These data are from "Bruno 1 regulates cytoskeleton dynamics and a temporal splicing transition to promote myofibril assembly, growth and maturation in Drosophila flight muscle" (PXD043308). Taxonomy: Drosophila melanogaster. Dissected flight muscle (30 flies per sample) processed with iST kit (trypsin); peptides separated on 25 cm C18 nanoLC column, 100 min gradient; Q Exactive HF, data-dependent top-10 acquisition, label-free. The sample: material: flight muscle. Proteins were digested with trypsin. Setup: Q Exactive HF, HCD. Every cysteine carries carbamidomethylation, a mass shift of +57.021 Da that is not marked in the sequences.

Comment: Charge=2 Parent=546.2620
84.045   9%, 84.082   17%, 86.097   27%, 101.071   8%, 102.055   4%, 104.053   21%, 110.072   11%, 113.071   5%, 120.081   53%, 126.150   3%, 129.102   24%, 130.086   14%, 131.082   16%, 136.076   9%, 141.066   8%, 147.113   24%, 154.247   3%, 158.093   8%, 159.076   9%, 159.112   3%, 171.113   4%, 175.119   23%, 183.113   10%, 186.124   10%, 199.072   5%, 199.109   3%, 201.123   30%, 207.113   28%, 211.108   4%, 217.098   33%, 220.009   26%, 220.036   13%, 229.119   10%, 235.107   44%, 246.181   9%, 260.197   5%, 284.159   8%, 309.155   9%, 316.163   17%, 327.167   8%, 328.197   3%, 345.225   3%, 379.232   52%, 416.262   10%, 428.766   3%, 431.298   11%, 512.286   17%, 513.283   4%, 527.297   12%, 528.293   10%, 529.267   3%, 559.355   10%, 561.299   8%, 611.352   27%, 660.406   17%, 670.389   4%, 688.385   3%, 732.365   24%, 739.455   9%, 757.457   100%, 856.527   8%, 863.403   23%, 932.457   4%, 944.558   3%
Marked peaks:
84.045  imm. E-H2O
86.097  imm. L/I
102.055  a_1
104.053  imm. M
158.093  y_1-NH3
175.119  y_1
201.123  a_2
211.108  b_2-H2O
229.119  b_2
328.197  y_3-NH3
345.225  y_3
561.299  y_5
732.365  y_7
863.403  y_8
Peptide: EVMGNSELGR [very strong]
Elemental formula: C43H74N14O17S | Calculated mass: 1090.5077 Da | Share of listed intensity explained: 21% | Bond coverage: 5 of 9 | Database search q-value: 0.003 | Taxon: Drosophila melanogaster